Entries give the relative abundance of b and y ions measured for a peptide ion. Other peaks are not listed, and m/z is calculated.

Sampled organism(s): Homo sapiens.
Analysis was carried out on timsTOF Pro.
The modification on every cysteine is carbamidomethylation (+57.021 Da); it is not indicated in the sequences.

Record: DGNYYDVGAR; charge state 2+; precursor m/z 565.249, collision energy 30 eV
287.10 0.500 [b3]
303.18 0.861 [y3]
402.25 1.000 [y4]
450.16 0.709 [b4]
517.27 0.791 [y5]
680.34 0.816 [y6]
843.40 0.633 [y7]
957.44 0.551 [y8]
1014.46 0.253 [y9]

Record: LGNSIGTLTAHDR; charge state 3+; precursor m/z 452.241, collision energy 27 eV
285.16 0.191 [b3]
290.15 0.235 [y2]
300.15 0.022 [y5 2+]
356.69 0.230 [y6 2+]
372.19 0.271 [b4]
427.20 0.358 [y3]
435.73 0.228 [y8 2+]
485.27 0.279 [b5]
498.24 0.264 [y4]
535.78 0.392 [y10 2+]
599.29 0.540 [y5]
621.32 0.341 [y12 2+]
712.37 0.218 [y6]
813.42 0.593 [y7]
870.44 1.000 [y8]
983.53 0.140 [y9]
1070.56 0.295 [y10]

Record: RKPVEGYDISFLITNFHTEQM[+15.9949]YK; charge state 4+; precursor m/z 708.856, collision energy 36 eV
473.24 0.849 [b8 2+]
481.32 0.245 [b4]
573.30 1.000 [b10 2+]
585.27 0.432 [y4]
607.27 0.669 [y9 2+]
610.37 0.489 [b5]
646.84 0.626 [b11 2+]
657.79 0.712 [y10 2+]
667.39 0.108 [b6]
714.31 0.345 [y5]
714.33 0.719 [y11 2+]
770.88 0.770 [y12 2+]
815.36 0.511 [y6]
830.45 0.360 [b7]
844.41 0.583 [y13 2+]
887.93 0.604 [y14 2+]
944.47 0.173 [y15 2+]
945.48 0.792 [b8]
952.42 0.065 [y7]
1058.56 0.266 [b9]
1083.51 0.475 [y17 2+]
1099.49 0.353 [y8]
1124.57 0.525 [b19 2+]
1145.59 0.849 [b10]
1188.60 0.223 [b20 2+]
1314.58 0.410 [y10]

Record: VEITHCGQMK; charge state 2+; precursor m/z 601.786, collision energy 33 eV
278.15 0.378 [y2]
463.23 0.203 [y4]
580.31 0.615 [b5]
623.26 0.736 [y5]
740.34 0.554 [b6]
760.32 1.000 [y6]
797.36 0.453 [b7]
861.37 0.608 [y7]
925.42 0.642 [b8]
974.45 0.439 [y8]

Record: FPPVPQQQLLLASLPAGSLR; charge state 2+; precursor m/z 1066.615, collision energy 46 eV
245.13 0.648 [b2]
441.25 0.492 [b4]
666.36 0.430 [b6]
800.46 1.000 [y8]
984.58 0.578 [y10]
1261.73 0.352 [b11]

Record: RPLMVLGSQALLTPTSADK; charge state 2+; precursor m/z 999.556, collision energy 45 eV
618.31 0.923 [y6]
710.44 0.648 [b6]
719.36 1.000 [y7]
767.46 0.989 [b7]
832.44 0.450 [y8]
945.53 0.758 [y9]
982.55 0.198 [b9]
1279.76 0.879 [b12]
1380.80 0.714 [b13]

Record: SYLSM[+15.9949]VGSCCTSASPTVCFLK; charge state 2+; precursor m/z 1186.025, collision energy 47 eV
567.30 0.673 [y4]
598.25 0.608 [b5]
697.32 0.627 [b6]
864.46 0.699 [y7]
951.50 0.510 [y8]
1022.53 0.359 [y9]
1109.57 0.418 [y10]
1262.48 1.000 [b11]